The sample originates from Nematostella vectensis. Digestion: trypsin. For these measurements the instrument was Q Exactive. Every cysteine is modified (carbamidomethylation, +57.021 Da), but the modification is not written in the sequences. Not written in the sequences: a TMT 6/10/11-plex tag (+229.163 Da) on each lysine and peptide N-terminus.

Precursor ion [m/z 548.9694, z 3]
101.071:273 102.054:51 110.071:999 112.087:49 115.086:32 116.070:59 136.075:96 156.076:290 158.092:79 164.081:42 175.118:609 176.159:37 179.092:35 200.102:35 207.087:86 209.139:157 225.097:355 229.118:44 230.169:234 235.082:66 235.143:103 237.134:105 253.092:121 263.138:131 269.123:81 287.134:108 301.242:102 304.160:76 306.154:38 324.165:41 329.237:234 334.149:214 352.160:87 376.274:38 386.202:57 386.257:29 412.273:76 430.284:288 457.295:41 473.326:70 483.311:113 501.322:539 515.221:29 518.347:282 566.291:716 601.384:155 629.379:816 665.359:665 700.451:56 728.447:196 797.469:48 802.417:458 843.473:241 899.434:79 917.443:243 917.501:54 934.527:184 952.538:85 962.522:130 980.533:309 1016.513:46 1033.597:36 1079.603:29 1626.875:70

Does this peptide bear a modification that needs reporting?
No.

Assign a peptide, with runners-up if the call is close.
VTAQVDHVYVER
Match confidence: very strong, 99%

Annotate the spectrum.
101.071 immonium Q; 102.054 immonium E; 110.071 immonium H; 112.087 immonium R-NH3; 136.075 immonium Y; 158.092 y1-NH3; 175.118 y1; 200.102 internal AQ; 209.139 internal HV-CO; 225.097 internal DH-CO; 229.118 internal VE; 230.169 whole tag; 235.143 internal VY-CO; 237.134 internal HV; 253.092 internal DH; 263.138 internal VY; 287.134 y2-NH3; 301.242 a1; 304.160 y2; 329.237 b1; 352.160 internal VDH; 386.202 y3-NH3; 412.273 b2-H2O; 430.284 b2; 473.326 a3; 483.311 b3-H2O; 501.322 b3; 515.221 internal DHVY; 566.291 y4; 601.384 a4; 629.379 b4; 665.359 y5; 700.451 a5; 728.447 b5; 802.417 y6; 843.473 b6; 899.434 y7-H2O; 917.443 y7; 952.538 a7; 962.522 b7-H2O; 980.533 b7; 1016.513 y8; 1079.603 b8

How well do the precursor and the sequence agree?
Calculation gives m/z 548.9684, hence an error of +1.8 ppm.

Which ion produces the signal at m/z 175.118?
The signal at m/z 175.118 corresponds to y1, namely the last residue (R), charge 1+.

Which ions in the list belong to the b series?
b1, b2, b3, b4, b5, b6, b7 and b8.

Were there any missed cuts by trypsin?
No missed sites.